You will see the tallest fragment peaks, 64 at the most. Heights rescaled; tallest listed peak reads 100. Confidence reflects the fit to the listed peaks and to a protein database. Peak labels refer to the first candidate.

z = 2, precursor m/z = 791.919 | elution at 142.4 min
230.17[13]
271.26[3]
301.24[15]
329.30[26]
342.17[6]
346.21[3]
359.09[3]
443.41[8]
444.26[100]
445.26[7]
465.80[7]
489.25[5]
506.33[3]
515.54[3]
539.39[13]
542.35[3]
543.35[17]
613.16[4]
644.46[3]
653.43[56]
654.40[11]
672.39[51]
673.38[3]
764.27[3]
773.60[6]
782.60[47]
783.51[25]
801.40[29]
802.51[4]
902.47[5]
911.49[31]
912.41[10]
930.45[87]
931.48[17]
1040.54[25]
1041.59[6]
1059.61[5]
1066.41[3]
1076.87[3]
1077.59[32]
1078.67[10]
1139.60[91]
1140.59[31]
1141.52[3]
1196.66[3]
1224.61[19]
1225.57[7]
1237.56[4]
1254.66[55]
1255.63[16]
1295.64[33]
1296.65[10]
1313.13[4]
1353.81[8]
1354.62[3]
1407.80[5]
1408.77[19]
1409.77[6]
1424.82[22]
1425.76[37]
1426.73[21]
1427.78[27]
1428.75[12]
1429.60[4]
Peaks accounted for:
506.33	y4
653.43	y5
911.49	y7
1040.54	y8
1139.60	y9
1254.66	y10
329.30	b1
444.26	b2
543.35	b3
672.39	b4
801.40	b5
930.45	b6
1077.59	b7
1224.61	b8
1295.64	b9
1408.77	b10
271.26	y2-NH3
342.17	y3-NH3
489.25	y4-NH3
1237.56	y10-NH3
1059.61	b7-H2O
301.24	a1
644.46	a4
902.47	a6
1196.66	a8
445.26	b2 isotope
673.38	b4 isotope
802.51	b5 isotope
912.41	y7 isotope
931.48	b6 isotope
1041.59	y8 isotope
1078.67	b7 isotope
1140.59	y9 isotope
1225.57	b8 isotope
1255.63	y10 isotope
1296.65	b9 isotope
1409.77	b10 isotope
Likeliest peptide: (tmt)-VDVEEEFFALR
Est. probability: 99%
Not ruled out: n/a
PTMs: a TMT 6/10/11-plex tag on the N-terminus; Elemental formula: C70[13C]4H112N15[15N]O22; Theoretical neutral mass: 1581.8242 Da; Explained intensity: 74%; Cleavages seen: 10 of 10; Protein match: Proliferation marker protein Ki-67 (MKI67, P46013); Residues: 1518-1528; Protein's organism: Homo sapiens; Neutral mass: 1581.823 Da; Residues whose order the peaks leave open: none

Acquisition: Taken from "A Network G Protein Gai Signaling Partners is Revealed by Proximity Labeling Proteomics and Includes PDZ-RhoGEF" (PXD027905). The biological material was derived from Homo sapiens. Digestion protease: trypsin. The mass spectrometer used was Orbitrap Fusion, with CID as the fragmentation method. Fragments were measured at unit resolution, so match them within 0.5 m/z.